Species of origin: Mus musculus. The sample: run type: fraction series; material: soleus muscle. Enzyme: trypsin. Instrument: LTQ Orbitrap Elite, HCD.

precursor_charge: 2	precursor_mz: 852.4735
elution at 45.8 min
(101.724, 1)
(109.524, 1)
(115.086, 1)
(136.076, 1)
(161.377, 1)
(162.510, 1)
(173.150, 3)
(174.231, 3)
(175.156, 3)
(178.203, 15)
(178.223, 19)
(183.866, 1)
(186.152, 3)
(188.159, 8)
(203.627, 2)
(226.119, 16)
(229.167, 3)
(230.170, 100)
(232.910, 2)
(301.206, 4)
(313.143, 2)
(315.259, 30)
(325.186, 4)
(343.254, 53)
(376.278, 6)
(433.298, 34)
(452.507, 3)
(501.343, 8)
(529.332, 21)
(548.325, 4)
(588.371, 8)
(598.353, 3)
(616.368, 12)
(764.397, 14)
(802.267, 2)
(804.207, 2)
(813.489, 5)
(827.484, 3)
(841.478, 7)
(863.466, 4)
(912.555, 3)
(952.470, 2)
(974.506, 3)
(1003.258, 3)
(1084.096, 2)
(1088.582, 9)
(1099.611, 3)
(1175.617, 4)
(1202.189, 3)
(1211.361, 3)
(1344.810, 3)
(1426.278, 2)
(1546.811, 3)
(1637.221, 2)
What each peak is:
376.278	y1
433.298	y2
548.325	y3
764.397	y5
863.466	y6
1088.582	y8
1175.617	y9
343.254	b1
529.332	b2
616.368	b3
841.478	b5
974.506	y7-NH3
598.353	b3-H2O
315.259	a1
501.343	a2
588.371	a3
226.119	internal PQ
325.186	internal PQV
230.170	cleaved tag
Proposed peptides: {"[+229.1629]-LWSPQVSEDGK[+229.1629]": "high"}
Mods: a TMT 6/10/11-plex tag on the N-terminus and a TMT 6/10/11-plex tag on K11; Monoisotopic mass: 1702.9296 Da; Error: +1.7 ppm; Share of listed intensity explained: 74%; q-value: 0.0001; Source protein: PDZ and LIM domain protein 3 (Pdlim3, O70209); Protein positions: 87-97; Organism: Mus musculus; Neutral mass: 1702.932 Da